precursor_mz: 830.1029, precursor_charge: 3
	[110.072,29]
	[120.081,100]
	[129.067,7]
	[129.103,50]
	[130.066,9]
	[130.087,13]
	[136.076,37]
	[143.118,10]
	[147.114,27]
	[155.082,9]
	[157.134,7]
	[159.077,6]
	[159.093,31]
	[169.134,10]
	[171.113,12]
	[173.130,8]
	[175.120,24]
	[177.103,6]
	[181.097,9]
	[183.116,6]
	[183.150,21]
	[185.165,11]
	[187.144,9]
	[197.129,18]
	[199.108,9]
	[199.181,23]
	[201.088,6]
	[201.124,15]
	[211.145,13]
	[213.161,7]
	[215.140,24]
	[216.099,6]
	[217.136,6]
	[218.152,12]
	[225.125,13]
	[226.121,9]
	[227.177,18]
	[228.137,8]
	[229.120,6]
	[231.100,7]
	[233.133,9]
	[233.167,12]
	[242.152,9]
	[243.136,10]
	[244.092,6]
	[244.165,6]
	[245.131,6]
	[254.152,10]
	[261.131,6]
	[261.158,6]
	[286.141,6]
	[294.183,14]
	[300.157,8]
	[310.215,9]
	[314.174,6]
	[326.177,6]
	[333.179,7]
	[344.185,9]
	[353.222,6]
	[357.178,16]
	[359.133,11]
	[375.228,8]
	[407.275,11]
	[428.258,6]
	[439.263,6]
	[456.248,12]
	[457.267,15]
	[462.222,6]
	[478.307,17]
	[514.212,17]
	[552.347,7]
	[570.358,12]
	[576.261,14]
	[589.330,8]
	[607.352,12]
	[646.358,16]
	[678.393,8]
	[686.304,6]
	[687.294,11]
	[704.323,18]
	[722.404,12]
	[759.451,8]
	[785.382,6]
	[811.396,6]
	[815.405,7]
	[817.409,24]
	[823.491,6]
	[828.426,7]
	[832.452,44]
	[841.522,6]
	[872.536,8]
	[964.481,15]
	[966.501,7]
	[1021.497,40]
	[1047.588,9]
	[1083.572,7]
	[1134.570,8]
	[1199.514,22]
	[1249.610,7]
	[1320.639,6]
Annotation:
imm. F: 120.081
y1-H2O: 129.103
y1-NH3: 130.087
y1: 147.114
a2: 199.181
y2-NH3: 201.124
y2: 218.152
b2: 227.177
DLG internal: 286.141
TPT internal: 300.157
b3-H2O: 310.215
y3: 333.179
LTE internal: 344.185
GTPT internal: 357.178
b4-H2O: 439.263
b4: 457.267
y4: 462.222
b5-H2O: 552.347
b5: 570.358
y5: 576.261
y6-H2O: 686.304
y6-NH3: 687.294
y6: 704.323
y15-H2O^2: 815.405
y7: 817.409
b8-H2O: 823.491
y8: 964.481
y9: 1021.497
y10: 1134.570
y11: 1249.610
y12: 1320.639
Putative peptide: LLTELLGTPTEADLGFLQNEDAK (confidence 99%)
Monoisotopic mass: 2487.2744 Da
Error: +5.0 ppm
Matched intensity: 40%
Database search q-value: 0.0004
Measured neutral mass: 2487.287 Da
Order not fixed by the main ion series: T3-E4, L6-E11

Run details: Proteolytic enzyme: trypsin. Precursor fragmentation: HCD.